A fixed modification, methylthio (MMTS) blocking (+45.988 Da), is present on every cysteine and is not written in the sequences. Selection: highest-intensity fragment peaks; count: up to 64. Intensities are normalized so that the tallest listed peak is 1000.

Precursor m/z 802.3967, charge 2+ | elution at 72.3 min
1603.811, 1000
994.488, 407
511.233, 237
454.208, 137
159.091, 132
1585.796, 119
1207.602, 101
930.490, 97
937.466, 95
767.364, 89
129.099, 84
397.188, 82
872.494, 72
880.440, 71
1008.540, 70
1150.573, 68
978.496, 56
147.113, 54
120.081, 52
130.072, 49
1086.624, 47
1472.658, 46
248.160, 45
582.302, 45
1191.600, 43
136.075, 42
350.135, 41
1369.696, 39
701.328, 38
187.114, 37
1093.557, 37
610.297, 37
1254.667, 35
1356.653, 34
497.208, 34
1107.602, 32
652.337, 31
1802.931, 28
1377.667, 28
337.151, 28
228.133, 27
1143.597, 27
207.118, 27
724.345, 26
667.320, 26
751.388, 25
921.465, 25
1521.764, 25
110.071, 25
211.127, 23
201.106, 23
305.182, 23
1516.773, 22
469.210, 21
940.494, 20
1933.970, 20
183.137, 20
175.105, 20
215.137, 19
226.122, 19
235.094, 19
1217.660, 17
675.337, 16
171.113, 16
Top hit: SFDFVKEFIQDTK [fairly high, 90%]
Modifications: none
Monoisotopic mass: 1602.7930 Da
Mass error: -8.8 ppm
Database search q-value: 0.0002
Measured neutral mass: 1602.779 Da
Residues whose order the peaks leave open: F8-D11
Peak identities: immonium F 120.081 | y1 147.113 | y2 248.160 | b3 350.135 | a4 469.210 | b4 497.208 | y6 751.388 | y7 880.440 | y8 1008.540 | y9 1107.602 | y10 1254.667 | b11 1356.653 | y11 1369.696 | y12 1516.773

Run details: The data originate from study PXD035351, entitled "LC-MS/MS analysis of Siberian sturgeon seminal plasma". Derived from Acipenser baerii. Recorded for this sample: material: seminal plasma; treatment: LH-RH injection. Cleaved with trypsin. MS used: Orbitrap Exploris 480.